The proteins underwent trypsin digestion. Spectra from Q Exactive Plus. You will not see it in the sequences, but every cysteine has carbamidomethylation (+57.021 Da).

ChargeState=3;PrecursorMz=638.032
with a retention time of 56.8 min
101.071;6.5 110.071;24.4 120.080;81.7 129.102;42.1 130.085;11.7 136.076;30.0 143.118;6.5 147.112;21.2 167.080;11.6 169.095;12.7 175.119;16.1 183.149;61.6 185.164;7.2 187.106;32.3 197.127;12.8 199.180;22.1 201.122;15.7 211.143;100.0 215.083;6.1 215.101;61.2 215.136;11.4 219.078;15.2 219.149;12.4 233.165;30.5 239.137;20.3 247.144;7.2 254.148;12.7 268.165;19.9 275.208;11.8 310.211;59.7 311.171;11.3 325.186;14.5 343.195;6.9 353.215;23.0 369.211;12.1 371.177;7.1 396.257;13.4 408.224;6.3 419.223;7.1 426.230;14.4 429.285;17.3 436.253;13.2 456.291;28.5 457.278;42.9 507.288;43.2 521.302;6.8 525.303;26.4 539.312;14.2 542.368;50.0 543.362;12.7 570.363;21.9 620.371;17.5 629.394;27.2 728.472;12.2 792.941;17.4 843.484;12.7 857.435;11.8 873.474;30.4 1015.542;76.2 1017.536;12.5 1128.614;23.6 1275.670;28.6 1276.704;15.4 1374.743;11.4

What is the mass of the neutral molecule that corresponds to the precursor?
Mass (neutral) 1911.074 Da, computed as (m/z − 1.00728) × 3.

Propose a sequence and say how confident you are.
VDIPLVFIGDDVSPGLKK
P(correct): 0.99

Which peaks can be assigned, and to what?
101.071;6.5 [n/a] 110.071;24.4 [n/a] 120.080;81.7 [F immonium] 129.102;42.1 [y1-18] 130.085;11.7 [y1-17] 136.076;30.0 [n/a] 143.118;6.5 [n/a] 147.112;21.2 [y1] 167.080;11.6 [n/a] 169.095;12.7 [n/a] 175.119;16.1 [n/a] 183.149;61.6 [n/a] 185.164;7.2 [n/a] 187.106;32.3 [a2] 197.127;12.8 [n/a] 199.180;22.1 [n/a] 201.122;15.7 [n/a] 211.143;100.0 [n/a] 215.083;6.1 [n/a] 215.101;61.2 [b2] 215.136;11.4 [n/a] 219.078;15.2 [n/a] 219.149;12.4 [n/a] 233.165;30.5 [n/a] 239.137;20.3 [n/a] 247.144;7.2 [n/a] 254.148;12.7 [n/a] 268.165;19.9 [internal PGL] 275.208;11.8 [y2] 310.211;59.7 [internal PLV] 311.171;11.3 [n/a] 325.186;14.5 [n/a] 343.195;6.9 [n/a] 353.215;23.0 [n/a] 369.211;12.1 [n/a] 371.177;7.1 [n/a] 396.257;13.4 [internal PGLK] 408.224;6.3 [n/a] 419.223;7.1 [n/a] 426.230;14.4 [n/a] 429.285;17.3 [n/a] 436.253;13.2 [n/a] 456.291;28.5 [n/a] 457.278;42.9 [internal PLVF] 507.288;43.2 [n/a] 521.302;6.8 [n/a] 525.303;26.4 [n/a] 539.312;14.2 [n/a] 542.368;50.0 [y5] 543.362;12.7 [n/a] 570.363;21.9 [internal PLVFI] 620.371;17.5 [n/a] 629.394;27.2 [y6] 728.472;12.2 [y7] 792.941;17.4 [y15^2] 843.484;12.7 [y8] 857.435;11.8 [n/a] 873.474;30.4 [n/a] 1015.542;76.2 [y10] 1017.536;12.5 [n/a] 1128.614;23.6 [y11] 1275.670;28.6 [y12] 1276.704;15.4 [n/a] 1374.743;11.4 [y13]